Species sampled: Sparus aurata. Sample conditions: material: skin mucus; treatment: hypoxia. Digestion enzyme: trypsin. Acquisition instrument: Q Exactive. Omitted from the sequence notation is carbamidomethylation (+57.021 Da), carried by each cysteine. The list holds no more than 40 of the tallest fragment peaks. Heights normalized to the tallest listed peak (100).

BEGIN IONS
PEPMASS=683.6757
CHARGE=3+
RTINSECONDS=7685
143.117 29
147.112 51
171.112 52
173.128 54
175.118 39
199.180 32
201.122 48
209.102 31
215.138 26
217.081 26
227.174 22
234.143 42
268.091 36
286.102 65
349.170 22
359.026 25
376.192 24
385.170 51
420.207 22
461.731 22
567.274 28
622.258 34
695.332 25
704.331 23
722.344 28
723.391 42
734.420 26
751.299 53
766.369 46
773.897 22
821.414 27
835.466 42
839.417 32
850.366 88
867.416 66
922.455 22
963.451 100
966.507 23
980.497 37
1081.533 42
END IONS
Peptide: AHTLETSVTELTAQFADSK
Posterior probability: 99%
Runners-up: -
Modified residues: none | Calculated mass: 2048.0062 Da | Mass error: -0.5 ppm | Explained intensity: 33% | Bonds covered: 11 of 18 | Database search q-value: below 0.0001 | Protein match: Early endosome antigen 1 (EEA1, A0A671X967) | Species: Sparus aurata | Neutral mass: 2048.005 Da | Residues the ladder does not order: A1-H2, T3-V8, T9-E10
Annotated peaks:
m/z 147.112: y(1)
m/z 209.102: b(2)
m/z 234.143: y(2)
m/z 349.170: y(3)
m/z 420.207: y(4)
m/z 461.731: b(9)-H2O++
m/z 567.274: y(5)
m/z 695.332: y(6)
m/z 722.344: b(7)-H2O
m/z 766.369: y(7)
m/z 821.414: b(8)-H2O
m/z 839.417: b(8)
m/z 867.416: y(8)
m/z 922.455: b(9)-H2O
m/z 980.497: y(9)
Probable co-eluting peptide: VALDMTTLTIMR (2+, m/z 682.87): b(2) 171.112, y(1) 175.118, y(6) 734.420, y(7) 835.466, y(8) 966.507, y(9) 1081.533